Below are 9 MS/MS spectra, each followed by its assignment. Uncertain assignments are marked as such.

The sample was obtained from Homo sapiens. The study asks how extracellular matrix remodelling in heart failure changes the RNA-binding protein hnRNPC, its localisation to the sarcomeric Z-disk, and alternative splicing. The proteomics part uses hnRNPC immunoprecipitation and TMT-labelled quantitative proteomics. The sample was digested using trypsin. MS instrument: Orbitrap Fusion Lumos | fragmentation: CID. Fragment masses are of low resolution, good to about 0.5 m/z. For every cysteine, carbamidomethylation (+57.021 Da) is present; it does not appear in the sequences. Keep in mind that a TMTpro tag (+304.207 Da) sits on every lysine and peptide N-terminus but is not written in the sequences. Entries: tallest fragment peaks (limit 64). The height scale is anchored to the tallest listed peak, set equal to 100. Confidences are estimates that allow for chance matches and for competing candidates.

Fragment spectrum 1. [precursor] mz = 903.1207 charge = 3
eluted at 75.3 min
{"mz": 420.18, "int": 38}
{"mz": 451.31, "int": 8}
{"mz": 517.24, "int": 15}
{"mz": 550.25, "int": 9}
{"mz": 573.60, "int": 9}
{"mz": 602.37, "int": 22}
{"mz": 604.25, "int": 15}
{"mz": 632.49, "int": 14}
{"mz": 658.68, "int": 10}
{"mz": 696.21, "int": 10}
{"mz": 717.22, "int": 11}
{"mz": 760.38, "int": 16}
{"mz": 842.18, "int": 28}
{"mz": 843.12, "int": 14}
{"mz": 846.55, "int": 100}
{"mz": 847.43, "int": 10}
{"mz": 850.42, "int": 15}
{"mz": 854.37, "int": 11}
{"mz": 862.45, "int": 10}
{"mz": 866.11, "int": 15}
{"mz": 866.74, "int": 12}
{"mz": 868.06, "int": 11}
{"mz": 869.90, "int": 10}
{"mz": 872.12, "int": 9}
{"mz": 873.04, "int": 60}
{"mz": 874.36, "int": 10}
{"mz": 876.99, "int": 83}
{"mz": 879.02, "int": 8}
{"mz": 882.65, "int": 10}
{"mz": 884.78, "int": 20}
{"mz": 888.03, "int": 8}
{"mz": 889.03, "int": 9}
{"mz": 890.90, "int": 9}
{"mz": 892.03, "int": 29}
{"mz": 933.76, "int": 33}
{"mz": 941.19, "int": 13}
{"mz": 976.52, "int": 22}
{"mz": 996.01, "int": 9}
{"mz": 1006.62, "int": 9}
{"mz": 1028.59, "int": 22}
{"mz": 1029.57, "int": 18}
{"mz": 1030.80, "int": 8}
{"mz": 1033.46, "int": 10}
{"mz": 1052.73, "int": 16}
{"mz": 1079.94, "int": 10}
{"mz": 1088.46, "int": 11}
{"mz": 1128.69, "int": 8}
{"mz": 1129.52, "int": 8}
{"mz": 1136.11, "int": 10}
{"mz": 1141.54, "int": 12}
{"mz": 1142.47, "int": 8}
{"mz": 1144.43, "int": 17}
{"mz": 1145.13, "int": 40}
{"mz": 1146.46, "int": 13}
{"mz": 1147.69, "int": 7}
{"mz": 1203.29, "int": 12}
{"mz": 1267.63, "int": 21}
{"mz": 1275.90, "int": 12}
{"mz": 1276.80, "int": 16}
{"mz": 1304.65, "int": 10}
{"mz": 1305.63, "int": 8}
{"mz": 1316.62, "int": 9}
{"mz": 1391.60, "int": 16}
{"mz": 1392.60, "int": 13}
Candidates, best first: unknown

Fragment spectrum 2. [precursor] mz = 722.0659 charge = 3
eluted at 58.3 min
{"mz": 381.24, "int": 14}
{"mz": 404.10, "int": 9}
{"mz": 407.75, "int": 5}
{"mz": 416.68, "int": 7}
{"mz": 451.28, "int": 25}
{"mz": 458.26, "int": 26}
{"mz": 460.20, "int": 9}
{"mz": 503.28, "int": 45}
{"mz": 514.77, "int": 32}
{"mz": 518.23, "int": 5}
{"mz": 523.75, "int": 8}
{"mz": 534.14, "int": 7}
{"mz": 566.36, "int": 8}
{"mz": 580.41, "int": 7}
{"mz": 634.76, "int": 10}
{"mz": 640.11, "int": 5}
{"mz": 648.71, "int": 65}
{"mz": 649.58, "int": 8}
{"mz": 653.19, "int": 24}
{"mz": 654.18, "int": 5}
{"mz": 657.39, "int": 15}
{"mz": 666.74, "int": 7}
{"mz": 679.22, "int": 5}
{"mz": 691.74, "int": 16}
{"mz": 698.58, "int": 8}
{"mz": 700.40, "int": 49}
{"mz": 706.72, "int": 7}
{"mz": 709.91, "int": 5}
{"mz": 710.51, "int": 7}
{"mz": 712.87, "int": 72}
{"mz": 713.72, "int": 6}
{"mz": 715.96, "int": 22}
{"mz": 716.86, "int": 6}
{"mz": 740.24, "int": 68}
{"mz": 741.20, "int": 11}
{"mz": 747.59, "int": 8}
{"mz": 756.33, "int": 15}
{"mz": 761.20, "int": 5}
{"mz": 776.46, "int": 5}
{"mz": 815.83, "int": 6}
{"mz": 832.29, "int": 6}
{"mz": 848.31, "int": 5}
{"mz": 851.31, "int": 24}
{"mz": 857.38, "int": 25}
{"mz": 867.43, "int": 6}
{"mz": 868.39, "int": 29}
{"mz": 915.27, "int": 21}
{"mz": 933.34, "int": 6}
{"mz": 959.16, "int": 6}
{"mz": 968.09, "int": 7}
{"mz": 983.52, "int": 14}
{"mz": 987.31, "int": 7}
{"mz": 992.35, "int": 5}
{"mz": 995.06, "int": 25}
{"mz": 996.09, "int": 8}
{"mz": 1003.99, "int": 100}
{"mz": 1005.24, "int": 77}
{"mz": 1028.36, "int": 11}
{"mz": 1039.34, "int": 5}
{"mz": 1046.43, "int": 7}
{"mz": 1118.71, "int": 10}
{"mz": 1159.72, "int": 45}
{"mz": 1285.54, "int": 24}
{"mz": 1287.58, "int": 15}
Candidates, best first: {"NDNIATLLHQSSDK": "99%"}
Bond coverage: 11 of 13 | Protein: Myosin-9 (MYH9, P35579) | Species: Homo sapiens | Order taken from the database: N1-D2, N3-I4
Matched peaks: 451.28: y1, 566.36: y2, 653.19: y3, 740.24: y4, 868.39: y5, 503.28: y6^2, 1118.71: y7, 666.74: y9^2, 815.83: y12^2, 534.14: b2, 761.20: b4, 381.24: b4^2, 832.29: b5, 933.34: b6, 1046.43: b7, 523.75: b7^2, 1159.72: b8, 580.41: b8^2, 648.71: b9^2, 712.87: b10^2, 756.33: b11^2, 857.38: b13^2, 851.31: y5-NH3, 915.27: b6-H2O, 514.77: b7-H2O^2, 715.96: p-H2O^3, 654.18: y3 iso1, 741.20: y4 iso1

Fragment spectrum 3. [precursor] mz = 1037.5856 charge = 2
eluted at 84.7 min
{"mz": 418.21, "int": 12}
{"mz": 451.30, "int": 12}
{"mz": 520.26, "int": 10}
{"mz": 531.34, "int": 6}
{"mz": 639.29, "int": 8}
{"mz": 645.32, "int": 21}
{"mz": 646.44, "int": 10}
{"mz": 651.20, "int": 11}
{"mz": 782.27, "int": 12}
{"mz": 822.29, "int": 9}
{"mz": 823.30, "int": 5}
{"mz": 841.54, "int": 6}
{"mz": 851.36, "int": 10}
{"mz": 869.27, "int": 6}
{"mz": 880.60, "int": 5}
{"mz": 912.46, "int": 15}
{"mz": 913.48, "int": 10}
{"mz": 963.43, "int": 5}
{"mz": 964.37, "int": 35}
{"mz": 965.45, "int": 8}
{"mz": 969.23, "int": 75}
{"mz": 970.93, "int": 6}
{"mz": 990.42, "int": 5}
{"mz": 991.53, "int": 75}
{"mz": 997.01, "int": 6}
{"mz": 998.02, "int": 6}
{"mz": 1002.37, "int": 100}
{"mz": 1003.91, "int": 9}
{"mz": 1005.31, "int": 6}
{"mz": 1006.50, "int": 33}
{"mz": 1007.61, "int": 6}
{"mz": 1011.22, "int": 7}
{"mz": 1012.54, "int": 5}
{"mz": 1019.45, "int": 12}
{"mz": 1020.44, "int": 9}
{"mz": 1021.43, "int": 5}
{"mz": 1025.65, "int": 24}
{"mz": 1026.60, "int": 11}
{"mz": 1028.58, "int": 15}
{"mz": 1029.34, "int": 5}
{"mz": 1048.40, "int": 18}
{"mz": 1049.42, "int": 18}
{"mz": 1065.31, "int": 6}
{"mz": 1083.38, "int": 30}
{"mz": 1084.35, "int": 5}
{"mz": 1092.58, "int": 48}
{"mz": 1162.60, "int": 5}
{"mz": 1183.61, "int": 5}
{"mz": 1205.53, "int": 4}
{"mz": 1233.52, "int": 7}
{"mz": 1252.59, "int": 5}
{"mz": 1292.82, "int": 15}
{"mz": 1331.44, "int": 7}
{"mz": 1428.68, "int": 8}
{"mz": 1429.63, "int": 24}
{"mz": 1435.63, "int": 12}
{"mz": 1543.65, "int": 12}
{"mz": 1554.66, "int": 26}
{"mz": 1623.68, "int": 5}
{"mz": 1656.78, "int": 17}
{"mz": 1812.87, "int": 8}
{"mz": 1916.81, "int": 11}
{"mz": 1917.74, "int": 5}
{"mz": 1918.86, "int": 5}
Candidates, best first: {"ILNPVAIPEGQ[+0.9840]FIDSR": "75%"}
Matched peaks: 823.30: y7, 1049.42: y9, 1162.60: y10, 1233.52: y11, 1429.63: y13, 1543.65: y14, 1656.78: y15, 418.21: b1, 531.34: b2, 645.32: b3, 841.54: b5, 912.46: b6, 1025.65: b7, 1812.87: b14, 1028.58: p-H2O^2, 646.44: b3 iso1, 913.48: b6 iso1, 1026.60: b7 iso1

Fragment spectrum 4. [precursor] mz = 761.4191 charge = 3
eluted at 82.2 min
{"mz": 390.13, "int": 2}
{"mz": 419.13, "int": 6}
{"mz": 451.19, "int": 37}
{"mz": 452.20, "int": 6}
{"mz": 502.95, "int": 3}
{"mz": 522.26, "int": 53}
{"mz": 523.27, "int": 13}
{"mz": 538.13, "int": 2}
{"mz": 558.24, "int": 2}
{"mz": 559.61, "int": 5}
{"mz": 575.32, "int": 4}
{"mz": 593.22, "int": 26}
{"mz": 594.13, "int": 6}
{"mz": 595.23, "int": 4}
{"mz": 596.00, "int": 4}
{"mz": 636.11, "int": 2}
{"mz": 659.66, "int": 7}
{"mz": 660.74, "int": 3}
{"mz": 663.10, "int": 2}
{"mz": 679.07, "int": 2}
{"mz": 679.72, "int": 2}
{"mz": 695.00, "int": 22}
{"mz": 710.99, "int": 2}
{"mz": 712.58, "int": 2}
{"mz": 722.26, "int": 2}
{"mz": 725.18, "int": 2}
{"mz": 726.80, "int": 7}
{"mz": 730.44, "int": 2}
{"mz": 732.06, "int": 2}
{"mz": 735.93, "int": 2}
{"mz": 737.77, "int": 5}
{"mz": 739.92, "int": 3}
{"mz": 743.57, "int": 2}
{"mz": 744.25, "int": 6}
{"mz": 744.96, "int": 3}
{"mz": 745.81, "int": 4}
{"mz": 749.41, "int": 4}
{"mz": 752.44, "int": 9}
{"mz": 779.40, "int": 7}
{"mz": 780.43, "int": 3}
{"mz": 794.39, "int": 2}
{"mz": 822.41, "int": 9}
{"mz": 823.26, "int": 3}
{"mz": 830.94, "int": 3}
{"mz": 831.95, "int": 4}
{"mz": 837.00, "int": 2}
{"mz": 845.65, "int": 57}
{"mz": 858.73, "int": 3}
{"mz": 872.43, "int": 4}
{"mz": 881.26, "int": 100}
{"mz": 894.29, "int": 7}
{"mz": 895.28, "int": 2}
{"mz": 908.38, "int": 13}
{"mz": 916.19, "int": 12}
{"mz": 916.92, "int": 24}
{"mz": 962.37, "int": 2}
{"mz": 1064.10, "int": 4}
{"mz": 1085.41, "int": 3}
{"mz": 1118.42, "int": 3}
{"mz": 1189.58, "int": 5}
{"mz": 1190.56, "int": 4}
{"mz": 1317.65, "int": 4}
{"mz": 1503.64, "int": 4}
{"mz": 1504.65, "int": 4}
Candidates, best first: {"NFIN[+0.9840]NPLAQADWAAK": "85%", "N[+0.9840]FINNPLAQADWAAK": "10%", "NFINN[+0.9840]PLAQADWAAK": "5%"}
Localization is not certain.
Bond coverage: 11 of 14 | Protein: Myosin-9 (MYH9, P35579) | Species: Homo sapiens | Order taken from the database: F2-N4, P6-L7
Matched peaks (top candidate): 451.19: y1, 522.26: y2, 593.22: y3, 779.40: y4, 894.29: y5, 744.96: y11^2, 419.13: b1, 794.39: b4, 908.38: b5, 1118.42: b7, 1189.58: b8, 1317.65: b9, 695.00: b10^2, 1503.64: b11, 752.44: b11^2, 845.65: b12^2, 881.26: b13^2, 916.92: b14^2, 575.32: y3-H2O, 452.20: y1 iso1, 523.27: y2 iso1, 594.13: y3 iso1, 780.43: y4 iso1, 895.28: y5 iso1, 1190.56: b8 iso1, 1504.65: b11 iso1

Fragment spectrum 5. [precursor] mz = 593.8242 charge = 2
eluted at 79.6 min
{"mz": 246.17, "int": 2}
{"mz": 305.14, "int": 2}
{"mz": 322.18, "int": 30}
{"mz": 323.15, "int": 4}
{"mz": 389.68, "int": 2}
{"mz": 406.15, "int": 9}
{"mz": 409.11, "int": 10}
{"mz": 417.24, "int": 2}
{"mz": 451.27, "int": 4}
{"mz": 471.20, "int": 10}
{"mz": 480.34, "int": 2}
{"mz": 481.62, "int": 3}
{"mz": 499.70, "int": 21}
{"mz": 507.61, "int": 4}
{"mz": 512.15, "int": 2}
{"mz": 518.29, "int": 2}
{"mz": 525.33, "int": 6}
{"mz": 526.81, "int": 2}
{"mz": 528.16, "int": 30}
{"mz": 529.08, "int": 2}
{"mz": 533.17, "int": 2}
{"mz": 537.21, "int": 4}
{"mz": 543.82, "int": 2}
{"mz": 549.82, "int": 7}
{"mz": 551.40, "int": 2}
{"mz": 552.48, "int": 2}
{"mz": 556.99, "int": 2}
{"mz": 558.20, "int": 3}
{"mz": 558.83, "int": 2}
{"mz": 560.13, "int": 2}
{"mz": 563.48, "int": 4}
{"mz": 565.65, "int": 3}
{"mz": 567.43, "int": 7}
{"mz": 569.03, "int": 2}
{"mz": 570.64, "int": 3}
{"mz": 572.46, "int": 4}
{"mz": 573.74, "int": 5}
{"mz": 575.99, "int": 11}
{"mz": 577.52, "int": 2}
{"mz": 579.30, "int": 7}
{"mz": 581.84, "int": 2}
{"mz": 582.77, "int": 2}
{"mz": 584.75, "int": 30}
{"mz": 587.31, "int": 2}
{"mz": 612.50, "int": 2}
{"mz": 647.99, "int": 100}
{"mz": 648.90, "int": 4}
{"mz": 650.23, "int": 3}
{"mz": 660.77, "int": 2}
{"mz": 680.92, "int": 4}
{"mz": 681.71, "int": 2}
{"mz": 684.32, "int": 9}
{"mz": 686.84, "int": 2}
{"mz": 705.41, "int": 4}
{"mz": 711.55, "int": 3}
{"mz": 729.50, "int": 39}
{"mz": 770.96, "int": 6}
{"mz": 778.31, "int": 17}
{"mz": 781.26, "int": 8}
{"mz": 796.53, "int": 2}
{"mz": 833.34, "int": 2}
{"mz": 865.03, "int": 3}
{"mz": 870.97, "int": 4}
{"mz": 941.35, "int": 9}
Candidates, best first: {"TPFGAYGGL": "99%"}
Bond coverage: 5 of 8 | Protein: 3-ketoacyl-CoA thiolase, mitochondrial (ACAA2, P42765) | Species: Homo sapiens | Order taken from the database: G4-A5, G7-L9
Matched peaks: 246.17: y3, 409.11: y4, 537.21: y6, 684.32: y7, 781.26: y8, 406.15: b1, 650.23: b3, 778.31: b5, 941.35: b6, 584.75: p-H2O^2

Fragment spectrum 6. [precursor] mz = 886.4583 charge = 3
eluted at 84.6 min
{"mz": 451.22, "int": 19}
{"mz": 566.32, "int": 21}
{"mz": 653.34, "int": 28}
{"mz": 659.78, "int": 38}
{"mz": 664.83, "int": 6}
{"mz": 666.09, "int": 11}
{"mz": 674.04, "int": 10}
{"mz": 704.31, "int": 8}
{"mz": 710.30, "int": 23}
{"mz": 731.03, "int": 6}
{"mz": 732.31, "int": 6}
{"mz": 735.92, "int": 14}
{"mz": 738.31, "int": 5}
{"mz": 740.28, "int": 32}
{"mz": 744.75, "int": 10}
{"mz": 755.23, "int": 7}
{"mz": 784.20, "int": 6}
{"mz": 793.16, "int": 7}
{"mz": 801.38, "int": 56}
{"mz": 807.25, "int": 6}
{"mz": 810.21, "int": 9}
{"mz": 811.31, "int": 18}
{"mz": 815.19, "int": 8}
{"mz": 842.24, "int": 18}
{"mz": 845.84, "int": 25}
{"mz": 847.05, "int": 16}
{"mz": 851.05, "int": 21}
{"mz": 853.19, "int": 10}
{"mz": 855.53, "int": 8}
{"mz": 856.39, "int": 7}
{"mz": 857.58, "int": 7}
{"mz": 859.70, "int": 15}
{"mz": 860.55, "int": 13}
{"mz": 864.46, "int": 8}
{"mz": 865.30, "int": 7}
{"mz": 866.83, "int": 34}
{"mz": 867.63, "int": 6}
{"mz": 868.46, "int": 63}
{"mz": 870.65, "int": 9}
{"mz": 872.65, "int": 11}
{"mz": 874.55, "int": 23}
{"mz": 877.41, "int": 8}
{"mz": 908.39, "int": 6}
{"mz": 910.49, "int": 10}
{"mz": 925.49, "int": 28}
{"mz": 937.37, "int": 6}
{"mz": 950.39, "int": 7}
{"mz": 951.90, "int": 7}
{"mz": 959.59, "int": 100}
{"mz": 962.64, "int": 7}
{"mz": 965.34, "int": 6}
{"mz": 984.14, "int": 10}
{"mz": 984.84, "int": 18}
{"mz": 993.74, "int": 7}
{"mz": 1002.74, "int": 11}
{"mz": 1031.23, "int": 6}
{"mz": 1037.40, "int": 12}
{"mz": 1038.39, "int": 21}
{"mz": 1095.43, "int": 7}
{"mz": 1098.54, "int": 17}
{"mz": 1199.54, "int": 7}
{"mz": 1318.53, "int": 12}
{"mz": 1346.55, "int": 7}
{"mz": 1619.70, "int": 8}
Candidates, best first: {"N[+0.9840]MDPLNDNVTSLLNASSDK": "50%", "NMDPLN[+0.9840]DNVTSLLNASSDK": "25%", "NMDPLNDN[+0.9840]VTSLLNASSDK": "20%"}
Localization is not certain.
Protein: Myosin-11 (MYH11, P35749) | Species: Homo sapiens
Matched peaks (top candidate): 451.22: y1, 566.32: y2, 653.34: y3, 740.28: y4, 811.31: y5, 925.49: y6, 1038.39: y7, 666.09: b3, 1318.53: b9, 659.78: b9^2, 710.30: b10^2, 1619.70: b12, 810.21: b12^2, 866.83: b13^2, 959.59: b15^2, 1002.74: b16^2, 908.39: y6-NH3, 744.75: b11-H2O^2, 801.38: b12-H2O^2, 950.39: b15-H2O^2, 1037.40: b17-H2O^2

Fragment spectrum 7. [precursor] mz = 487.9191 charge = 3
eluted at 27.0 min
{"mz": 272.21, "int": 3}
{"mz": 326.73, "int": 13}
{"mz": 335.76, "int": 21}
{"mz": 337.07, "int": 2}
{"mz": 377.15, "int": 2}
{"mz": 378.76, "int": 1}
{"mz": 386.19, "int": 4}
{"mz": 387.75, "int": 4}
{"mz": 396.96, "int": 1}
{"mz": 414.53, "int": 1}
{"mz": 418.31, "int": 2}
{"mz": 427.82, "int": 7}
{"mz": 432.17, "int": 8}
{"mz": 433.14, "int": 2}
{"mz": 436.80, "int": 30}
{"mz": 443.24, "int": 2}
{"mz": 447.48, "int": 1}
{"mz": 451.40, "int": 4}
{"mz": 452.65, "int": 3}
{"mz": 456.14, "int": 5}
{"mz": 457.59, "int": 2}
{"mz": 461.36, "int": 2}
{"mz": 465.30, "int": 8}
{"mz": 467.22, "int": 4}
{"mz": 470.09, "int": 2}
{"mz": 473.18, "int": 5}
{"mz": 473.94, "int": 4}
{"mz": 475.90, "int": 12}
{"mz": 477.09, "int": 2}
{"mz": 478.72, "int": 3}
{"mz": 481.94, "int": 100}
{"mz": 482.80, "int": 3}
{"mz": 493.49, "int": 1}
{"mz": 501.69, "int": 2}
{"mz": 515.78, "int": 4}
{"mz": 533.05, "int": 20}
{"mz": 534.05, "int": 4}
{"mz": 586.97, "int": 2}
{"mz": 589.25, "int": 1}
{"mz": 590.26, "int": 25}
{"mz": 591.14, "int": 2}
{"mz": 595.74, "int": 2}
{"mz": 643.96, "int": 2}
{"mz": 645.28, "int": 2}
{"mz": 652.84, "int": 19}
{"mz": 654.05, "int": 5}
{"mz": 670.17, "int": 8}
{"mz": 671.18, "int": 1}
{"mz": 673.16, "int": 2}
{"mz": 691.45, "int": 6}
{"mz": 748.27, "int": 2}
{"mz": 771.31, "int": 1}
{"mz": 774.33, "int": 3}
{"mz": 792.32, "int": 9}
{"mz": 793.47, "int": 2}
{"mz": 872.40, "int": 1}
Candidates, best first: {"LGDTTHTCPR": "99%"}
Bond coverage: 6 of 9 | Protein: Immunoglobulin heavy constant gamma 3 (IGHG3, P01860) | Species: Homo sapiens | Order taken from the database: L1-D3, P9-R10
Matched peaks: 272.21: y2, 432.17: y3, 533.05: y4, 670.17: y5, 335.76: y5^2, 386.19: y6^2, 436.80: y7^2, 590.26: b3, 691.45: b4, 792.32: b5, 465.30: b6^2, 515.78: b7^2, 326.73: y5-H2O^2, 774.33: b5-H2O, 481.94: p-H2O^3, 433.14: y3 iso1, 534.05: y4 iso1, 591.14: b3 iso1, 671.18: y5 iso1, 793.47: b5 iso1

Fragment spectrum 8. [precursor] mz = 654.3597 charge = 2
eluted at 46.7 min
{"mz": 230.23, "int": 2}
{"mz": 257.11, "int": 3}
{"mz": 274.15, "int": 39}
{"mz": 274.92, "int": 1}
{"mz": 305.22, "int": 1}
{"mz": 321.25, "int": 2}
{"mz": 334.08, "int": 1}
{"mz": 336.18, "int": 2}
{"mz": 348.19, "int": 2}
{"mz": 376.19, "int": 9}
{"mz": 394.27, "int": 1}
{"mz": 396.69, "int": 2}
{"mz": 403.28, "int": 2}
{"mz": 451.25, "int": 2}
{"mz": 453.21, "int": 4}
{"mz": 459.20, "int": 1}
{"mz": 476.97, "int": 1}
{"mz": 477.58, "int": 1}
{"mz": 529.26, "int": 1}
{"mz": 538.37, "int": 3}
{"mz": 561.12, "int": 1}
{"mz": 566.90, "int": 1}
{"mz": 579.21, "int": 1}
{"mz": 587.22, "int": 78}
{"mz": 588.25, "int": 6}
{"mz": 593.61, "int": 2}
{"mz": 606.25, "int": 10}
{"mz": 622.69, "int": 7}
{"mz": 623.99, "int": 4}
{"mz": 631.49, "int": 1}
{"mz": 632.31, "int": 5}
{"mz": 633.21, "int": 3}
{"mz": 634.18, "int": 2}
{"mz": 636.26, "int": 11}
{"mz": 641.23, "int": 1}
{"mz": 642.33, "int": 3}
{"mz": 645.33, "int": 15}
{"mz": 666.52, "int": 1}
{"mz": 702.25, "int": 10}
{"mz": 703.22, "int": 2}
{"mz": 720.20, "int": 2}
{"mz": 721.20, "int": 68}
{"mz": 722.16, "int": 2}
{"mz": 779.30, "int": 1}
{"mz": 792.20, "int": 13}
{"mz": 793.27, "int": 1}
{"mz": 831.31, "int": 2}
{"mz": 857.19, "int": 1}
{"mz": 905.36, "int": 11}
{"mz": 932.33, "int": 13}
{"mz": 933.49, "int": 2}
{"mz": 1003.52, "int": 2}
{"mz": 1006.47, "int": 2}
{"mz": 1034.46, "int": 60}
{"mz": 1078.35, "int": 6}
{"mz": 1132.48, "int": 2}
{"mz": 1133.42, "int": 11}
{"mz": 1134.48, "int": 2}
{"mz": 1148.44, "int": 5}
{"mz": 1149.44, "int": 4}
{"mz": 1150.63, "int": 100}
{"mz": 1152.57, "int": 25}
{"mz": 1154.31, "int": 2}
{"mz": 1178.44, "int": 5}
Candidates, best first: {"ATEDALEVR": "99%"}
Bond coverage: 8 of 8 | Protein: Unconventional myosin-Ic (MYO1C, O00159) | Species: Homo sapiens | Order taken from the database: none
Matched peaks: 274.15: y2, 587.22: y5, 702.25: y6, 831.31: y7, 932.33: y8, 376.19: b1, 606.25: b3, 721.20: b4, 792.20: b5, 905.36: b6, 1034.46: b7, 1133.42: b8, 257.11: y2-NH3, 348.19: a1, 645.33: p-H2O^2, 722.16: b4 iso1, 793.27: b5 iso1, 933.49: y8 iso1, 1134.48: b8 iso1

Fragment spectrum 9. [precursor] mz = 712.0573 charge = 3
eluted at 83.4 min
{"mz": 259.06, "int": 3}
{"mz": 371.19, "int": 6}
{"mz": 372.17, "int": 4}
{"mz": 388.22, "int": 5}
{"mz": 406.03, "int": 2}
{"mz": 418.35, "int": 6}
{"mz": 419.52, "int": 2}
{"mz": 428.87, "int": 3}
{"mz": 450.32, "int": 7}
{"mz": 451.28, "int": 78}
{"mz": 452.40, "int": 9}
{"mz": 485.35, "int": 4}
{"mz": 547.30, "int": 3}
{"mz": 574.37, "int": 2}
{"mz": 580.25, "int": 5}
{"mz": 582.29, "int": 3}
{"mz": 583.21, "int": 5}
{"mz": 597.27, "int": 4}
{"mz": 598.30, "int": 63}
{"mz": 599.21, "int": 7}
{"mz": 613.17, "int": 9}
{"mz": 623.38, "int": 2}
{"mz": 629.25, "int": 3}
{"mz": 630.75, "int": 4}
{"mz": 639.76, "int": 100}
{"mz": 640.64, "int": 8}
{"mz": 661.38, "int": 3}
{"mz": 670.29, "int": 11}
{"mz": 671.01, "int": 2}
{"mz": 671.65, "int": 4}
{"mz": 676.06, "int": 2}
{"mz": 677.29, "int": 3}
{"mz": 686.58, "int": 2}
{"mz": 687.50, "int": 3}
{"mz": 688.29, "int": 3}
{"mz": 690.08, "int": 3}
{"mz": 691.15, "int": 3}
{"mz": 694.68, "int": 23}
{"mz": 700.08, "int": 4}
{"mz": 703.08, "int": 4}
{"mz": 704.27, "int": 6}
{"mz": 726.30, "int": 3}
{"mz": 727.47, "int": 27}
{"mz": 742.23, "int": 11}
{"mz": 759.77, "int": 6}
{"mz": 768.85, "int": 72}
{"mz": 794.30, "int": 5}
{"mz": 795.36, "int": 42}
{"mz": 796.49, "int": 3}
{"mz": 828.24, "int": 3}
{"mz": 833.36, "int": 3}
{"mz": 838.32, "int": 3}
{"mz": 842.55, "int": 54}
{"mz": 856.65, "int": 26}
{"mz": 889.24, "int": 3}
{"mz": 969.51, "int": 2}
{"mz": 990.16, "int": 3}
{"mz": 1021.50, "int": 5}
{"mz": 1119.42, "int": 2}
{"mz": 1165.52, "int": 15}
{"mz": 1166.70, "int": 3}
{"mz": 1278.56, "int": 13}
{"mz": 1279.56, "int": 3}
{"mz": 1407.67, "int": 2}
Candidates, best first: {"IEFTP[+15.9949]EQIEEFK": "60%"}
Matched peaks: 451.28: y1, 598.30: y2, 727.47: y3, 856.65: y4, 428.87: y4^2, 969.51: y5, 485.35: y5^2, 670.29: y8^2, 794.30: y10^2, 418.35: b1, 547.30: b2, 795.36: b4, 1165.52: b7, 1278.56: b8, 639.76: b8^2, 1407.67: b9, 768.85: b10^2, 842.55: b11^2, 419.52: b1 iso1, 452.40: y1 iso1, 599.21: y2 iso1, 796.49: b4 iso1, 1166.70: b7 iso1, 1279.56: b8 iso1